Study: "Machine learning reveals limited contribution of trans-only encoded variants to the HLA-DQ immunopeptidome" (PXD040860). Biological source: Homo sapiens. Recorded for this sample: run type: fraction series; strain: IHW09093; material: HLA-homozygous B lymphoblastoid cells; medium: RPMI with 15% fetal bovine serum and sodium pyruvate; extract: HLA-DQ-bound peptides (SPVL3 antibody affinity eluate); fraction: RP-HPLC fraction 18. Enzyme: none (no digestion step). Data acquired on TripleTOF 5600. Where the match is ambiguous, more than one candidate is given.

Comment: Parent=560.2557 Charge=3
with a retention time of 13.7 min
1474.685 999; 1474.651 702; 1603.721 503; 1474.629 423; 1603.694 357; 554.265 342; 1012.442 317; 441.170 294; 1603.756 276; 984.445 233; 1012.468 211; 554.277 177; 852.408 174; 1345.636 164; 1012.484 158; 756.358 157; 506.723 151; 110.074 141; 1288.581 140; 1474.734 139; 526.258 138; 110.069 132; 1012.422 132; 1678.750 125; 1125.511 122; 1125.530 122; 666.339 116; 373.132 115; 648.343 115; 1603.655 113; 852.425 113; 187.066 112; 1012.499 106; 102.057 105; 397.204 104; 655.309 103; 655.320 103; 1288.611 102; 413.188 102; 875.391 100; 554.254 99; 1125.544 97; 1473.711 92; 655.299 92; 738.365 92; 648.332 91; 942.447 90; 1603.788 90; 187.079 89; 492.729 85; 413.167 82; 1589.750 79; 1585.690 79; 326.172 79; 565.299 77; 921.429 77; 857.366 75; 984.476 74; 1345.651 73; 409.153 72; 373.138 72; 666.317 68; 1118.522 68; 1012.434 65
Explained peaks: 1474.651 [b13] | 1603.694 [b14] | 554.265 [b10-H2O++] | 1012.442 [b9] | 441.170 [b4] | 984.445 [a9] | 1345.636 [b12] | 506.723 [b9++] | 1288.581 [b11] | 526.258 [a5] | 110.069 [imm. H] | 1125.530 [b10] | 187.066 [y2-H2O] | 102.057 [imm. E] | 875.391 [b8] | 554.254 [b5] | 1585.690 [b14-H2O] | 857.366 [b8-H2O] | 373.138 [y4-H2O]
Peptide: DTSHIYTGHIYGEEG
How sure: 90%
PTMs: none | Formula: C73H103N19O27 | Calculated monoisotopic mass: 1677.7271 Da | Intensity explained: 36% | Source protein: Disintegrin and metalloproteinase domain-containing protein 10 (ADAM10, O14672) | Location: 98-112 | Protein's organism: Homo sapiens | Order taken from the database: D1-H4, Y6-G8